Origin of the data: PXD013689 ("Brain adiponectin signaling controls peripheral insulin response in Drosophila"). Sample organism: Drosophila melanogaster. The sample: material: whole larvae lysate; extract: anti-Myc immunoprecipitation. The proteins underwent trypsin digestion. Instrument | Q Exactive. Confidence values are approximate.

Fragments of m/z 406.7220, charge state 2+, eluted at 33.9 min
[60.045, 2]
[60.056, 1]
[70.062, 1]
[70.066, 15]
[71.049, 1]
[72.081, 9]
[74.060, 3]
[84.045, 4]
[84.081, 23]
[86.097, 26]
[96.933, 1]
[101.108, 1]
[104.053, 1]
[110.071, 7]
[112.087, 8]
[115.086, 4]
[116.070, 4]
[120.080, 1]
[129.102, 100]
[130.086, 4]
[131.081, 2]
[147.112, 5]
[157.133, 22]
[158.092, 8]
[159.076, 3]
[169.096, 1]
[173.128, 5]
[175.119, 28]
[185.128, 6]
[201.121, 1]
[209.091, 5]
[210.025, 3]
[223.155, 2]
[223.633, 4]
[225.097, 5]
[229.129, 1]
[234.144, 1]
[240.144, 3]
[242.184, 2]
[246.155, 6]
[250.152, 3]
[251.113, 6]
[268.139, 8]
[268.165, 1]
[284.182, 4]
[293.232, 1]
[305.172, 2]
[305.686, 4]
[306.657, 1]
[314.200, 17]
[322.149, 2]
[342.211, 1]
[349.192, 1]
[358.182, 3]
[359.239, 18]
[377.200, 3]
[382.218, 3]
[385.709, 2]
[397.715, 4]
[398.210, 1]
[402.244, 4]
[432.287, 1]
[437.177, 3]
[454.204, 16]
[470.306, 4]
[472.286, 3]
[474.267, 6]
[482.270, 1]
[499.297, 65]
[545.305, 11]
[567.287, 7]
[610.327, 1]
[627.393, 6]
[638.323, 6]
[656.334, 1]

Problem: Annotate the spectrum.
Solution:
175.119: y1
86.097: L/I immonium
359.239: y3
454.204: b4
545.305: y5
268.139: b2
112.087: R-NH3 immonium
158.092: y1-NH3
567.287: b5
474.267: y4
246.155: y2
251.113: b2-NH3
638.323: b6
84.045: a1
397.715: precursor-H2O++
240.144: a2
437.177: b4-NH3
322.149: b3-NH3
342.211: y3-NH3
398.210: precursor-NH3++
229.129: y2-NH3
610.327: a6

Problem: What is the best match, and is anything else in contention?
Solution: [-17.0265]-QRADLAR - 99%

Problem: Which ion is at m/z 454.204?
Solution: The signal at m/z 454.204 corresponds to b4, namely the first 4 residues (QRAD), charge 1+.

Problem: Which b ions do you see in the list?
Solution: b2, b4, b5 and b6.

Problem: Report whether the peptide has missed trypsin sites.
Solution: 1 found, after R2.